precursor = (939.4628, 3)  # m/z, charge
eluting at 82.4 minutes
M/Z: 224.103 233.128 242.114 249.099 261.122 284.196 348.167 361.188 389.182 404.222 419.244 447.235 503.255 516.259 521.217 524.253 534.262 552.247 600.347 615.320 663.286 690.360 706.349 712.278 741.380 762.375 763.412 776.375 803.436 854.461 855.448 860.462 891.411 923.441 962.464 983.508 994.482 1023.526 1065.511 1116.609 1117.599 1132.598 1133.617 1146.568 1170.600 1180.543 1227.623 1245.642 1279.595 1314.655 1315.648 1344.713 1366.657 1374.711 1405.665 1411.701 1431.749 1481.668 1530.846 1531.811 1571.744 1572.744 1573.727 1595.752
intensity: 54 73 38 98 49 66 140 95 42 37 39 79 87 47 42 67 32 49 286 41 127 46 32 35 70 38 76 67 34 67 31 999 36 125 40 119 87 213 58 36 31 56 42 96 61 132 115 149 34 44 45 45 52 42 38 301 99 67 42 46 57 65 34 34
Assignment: LLQEGQ[Deamidated]ALEYVC[Carbamidomethyl]PSGFYPYPVQTR - tentative, 55%; alternatively LLQ[Deamidated]EGQALEYVC[Carbamidomethyl]PSGFYPYPVQTR - tentative, 40%
Same sequence; the site is what is uncertain.
Ions assigned (top candidate):
224.103 internal PSG-18
233.128 internal YP-28
242.114 internal PSG
261.122 internal YP
389.182 internal PSGF
404.222 y3
503.255 y8-18(2+)
552.247 internal PSGFY
600.347 y5
706.349 y12(2+)
741.380 b7
763.412 y6
854.461 b8
860.462 y7
983.508 b9
1023.526 y8
1065.511 y18-17(2+)
1146.568 b10
1170.600 y9
1227.623 y10
1245.642 b11
1314.655 y11
1315.648 y11 13C
1405.665 b12
1411.701 y12
1571.744 y13
1572.744 b14-17

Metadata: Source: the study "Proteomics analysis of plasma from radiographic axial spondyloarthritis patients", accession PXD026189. The sample was prepared from Homo sapiens. Sample conditions: material: depleted plasma; treatment: adalimumab; clinical group: axial spondyloarthritis, non-responder. For digestion, trypsin was used. The measurements were made on Q Exactive HF.